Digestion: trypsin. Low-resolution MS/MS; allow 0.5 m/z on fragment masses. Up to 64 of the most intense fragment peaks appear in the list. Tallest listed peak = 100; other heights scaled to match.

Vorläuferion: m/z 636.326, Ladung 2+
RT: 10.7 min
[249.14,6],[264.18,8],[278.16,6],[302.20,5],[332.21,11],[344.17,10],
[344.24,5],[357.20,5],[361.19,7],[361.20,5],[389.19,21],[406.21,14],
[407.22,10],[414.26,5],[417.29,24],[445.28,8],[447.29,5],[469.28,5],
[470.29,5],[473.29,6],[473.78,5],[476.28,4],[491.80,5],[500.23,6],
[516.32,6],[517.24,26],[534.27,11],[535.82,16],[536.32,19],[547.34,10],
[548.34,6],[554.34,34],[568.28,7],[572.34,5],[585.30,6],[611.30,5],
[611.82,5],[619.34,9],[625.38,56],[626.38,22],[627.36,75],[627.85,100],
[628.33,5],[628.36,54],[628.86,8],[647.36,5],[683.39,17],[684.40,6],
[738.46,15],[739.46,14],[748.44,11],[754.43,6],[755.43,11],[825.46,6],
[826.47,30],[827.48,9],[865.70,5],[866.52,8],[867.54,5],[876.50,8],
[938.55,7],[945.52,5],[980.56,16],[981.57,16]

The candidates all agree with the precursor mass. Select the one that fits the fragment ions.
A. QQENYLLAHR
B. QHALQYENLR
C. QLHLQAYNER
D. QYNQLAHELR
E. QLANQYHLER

Candidate D. Compare the matched b and y ions: 2 for A, 1 for B, 3 for C, 10 for D and 3 for E.

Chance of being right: 99%
Identified fragments: 627.36 [precursor-H2O^2+], 625.38 [y5], 554.34 [y4], 517.24 [b4-NH3], 417.29 [y3], 626.38 [y5 13C], 389.19 [b3-NH3], 536.32 [y4-H2O], 980.56 [y8], 738.46 [y6], 406.21 [b3], 534.27 [b4], 619.34 [a5], 264.18 [a2], 866.52 [y7], 516.32 [b4-H2O], 647.36 [b5], 572.34 [y9^2+], 867.54 [y7 13C]